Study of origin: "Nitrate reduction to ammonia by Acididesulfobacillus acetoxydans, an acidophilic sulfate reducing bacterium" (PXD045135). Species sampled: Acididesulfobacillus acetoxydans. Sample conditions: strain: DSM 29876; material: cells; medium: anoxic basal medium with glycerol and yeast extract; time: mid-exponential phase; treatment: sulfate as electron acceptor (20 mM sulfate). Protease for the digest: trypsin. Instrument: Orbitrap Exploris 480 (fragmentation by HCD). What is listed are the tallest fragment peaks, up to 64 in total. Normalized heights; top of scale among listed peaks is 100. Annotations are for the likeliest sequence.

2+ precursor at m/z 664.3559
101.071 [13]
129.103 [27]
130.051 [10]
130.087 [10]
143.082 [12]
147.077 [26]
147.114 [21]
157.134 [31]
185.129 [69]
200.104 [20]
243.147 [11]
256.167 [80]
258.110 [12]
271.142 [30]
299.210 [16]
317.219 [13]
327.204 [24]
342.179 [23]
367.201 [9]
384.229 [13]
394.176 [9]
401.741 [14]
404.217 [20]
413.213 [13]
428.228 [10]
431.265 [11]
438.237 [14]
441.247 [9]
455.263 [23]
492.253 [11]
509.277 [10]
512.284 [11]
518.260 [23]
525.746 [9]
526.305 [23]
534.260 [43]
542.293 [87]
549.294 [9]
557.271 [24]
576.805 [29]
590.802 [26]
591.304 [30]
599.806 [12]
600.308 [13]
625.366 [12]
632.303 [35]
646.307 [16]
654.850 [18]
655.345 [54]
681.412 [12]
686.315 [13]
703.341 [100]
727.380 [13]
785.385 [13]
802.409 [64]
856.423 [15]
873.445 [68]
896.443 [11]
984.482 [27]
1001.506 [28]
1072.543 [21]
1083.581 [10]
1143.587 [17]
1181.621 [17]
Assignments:
- y6, 703.341
- b3, 256.167
- b2, 185.129
- y8, 873.445
- y7, 802.409
- precursor-H2O(2+), 655.345
- y5, 632.303
- a2, 157.134
- int AAQ, 271.142
- y9, 1001.506
- y9-NH3, 984.482
- y1, 147.077
- b4, 327.204
- int AAAQ, 342.179
- y4, 518.260
- b6, 526.305
- b5, 455.263
- y10, 1072.543
- y3, 404.217
- int AQ, 200.104
- y11, 1143.587
- a4, 299.210
- y8-NH3, 856.423
- b5-NH3, 438.237
- imm Q, 101.071
- y6-NH3, 686.315
- y7-NH3, 785.385
- b7, 625.366
- int AA, 143.082
- y2-H2O, 258.110
- int NK, 243.147
- y9-H2O(2+), 492.253
- y1-NH3, 130.051
- b6-NH3, 509.277
- int ANNK, 428.228
ID: LAAAQAVANNKEQ
Est. probability: 99%
Modifications: none
Molecular formula: C55H94N18O20
Calculated monoisotopic mass: 1326.6892 Da
Precursor mass error: +6.1 ppm
Intensity explained: 64%
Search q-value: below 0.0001
Organism: Acididesulfobacillus acetoxydans